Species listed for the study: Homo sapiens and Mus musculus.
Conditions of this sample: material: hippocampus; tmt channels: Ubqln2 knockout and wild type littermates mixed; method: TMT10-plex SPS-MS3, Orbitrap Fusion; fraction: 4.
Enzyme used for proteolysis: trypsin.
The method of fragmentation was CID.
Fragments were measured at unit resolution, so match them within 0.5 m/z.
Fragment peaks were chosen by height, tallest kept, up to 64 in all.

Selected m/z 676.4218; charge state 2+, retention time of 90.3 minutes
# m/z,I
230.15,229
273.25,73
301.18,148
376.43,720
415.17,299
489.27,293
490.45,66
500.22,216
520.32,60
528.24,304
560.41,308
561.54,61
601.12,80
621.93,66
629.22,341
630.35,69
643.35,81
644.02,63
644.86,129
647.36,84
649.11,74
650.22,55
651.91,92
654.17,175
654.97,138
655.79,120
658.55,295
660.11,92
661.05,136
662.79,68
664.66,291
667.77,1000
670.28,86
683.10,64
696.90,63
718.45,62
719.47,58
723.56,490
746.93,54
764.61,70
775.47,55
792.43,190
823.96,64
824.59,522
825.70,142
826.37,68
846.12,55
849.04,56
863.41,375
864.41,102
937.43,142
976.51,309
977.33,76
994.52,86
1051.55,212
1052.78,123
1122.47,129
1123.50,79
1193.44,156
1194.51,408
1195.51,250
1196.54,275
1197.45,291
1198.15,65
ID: (+229.16)-ANLTYAIK(+229.16) (confidence 0.99)
Modifications: a TMT 6/10/11-plex tag on the N-terminus and a TMT 6/10/11-plex tag on K8
Molecular formula: C57[13C]8H108N12[15N]2O16
Error: +1.0 ppm
Bond coverage: 7 of 7
Taxon: Mus musculus
Identified fragments: 667.77 (prec-H2O 2+), 824.59 (y5), 723.56 (y4), 863.41 (b6), 629.22 (b4), 976.51 (b7), 560.41 (y3), 528.24 (b3), 415.17 (b2), 489.27 (y2), 500.22 (a3), 1051.55 (y7), 792.43 (b5), 301.18 (b1), 937.43 (y6), 825.70 (y5 isotope), 864.41 (b6 isotope), 977.33 (b7 isotope), 273.25 (a1), 630.35 (b4 isotope), 490.45 (y2 isotope), 561.54 (y3 isotope), 775.47 (b5-NH3)